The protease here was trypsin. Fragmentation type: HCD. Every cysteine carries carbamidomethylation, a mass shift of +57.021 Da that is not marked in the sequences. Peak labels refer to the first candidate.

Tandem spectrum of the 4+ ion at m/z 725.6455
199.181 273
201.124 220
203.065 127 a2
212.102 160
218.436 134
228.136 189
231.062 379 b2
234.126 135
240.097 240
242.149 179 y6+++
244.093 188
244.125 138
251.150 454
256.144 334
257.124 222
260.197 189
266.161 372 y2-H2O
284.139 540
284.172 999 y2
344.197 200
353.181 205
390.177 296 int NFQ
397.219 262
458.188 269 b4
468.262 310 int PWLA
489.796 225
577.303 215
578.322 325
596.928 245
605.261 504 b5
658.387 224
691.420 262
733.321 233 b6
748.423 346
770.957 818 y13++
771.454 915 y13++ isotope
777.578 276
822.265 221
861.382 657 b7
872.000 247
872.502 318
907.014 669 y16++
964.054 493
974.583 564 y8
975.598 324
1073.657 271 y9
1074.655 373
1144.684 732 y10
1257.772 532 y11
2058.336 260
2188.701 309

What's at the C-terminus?
K, that is, lysine.

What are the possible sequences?
DDINFQQLIASNPWLAVHLVDLIHK
Reliability: secure